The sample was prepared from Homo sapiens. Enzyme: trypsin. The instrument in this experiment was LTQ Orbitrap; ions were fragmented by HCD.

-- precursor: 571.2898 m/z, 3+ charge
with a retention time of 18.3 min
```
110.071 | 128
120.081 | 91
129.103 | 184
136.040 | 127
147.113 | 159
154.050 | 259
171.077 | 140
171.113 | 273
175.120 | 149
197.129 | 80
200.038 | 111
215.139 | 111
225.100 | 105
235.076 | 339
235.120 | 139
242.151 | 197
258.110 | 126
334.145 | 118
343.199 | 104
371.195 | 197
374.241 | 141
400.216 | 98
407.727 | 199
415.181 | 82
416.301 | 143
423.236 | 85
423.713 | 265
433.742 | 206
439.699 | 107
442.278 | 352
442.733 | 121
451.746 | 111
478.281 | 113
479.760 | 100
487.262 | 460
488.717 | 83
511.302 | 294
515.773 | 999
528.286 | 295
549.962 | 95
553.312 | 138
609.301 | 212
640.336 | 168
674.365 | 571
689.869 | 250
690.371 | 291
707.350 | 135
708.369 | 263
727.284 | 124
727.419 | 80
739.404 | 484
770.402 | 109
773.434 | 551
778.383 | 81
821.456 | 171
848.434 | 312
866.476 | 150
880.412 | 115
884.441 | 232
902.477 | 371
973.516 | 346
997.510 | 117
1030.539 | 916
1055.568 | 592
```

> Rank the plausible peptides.
SM(+15.99)VVSHPHLVAEAYR (99%)

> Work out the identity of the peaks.
175.120 y1
609.301 y5
708.369 y6
821.456 y7
479.760 y8++
1055.568 y9
528.286 y9++
640.336 y11++
689.869 y12++
739.404 y13++
235.076 b2
334.145 b3
171.077 b2-CH4SO
549.962 parent-CH4SO+++
371.195 internal VAEA
423.236 internal VVSH
110.071 imm H
690.371 y12++ 13C

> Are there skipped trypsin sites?
Count: 0.

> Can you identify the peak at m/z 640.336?
The signal at m/z 640.336 corresponds to y11++, namely the last 11 residues (SHPHLVAEAYR), charge 2+.

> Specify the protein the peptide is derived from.
Speckle-type POZ protein (SPOP, O43791), residues 340 to 354.

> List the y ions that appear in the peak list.
y1, y5, y6, y7, y8, y9, y11, y12 and y13.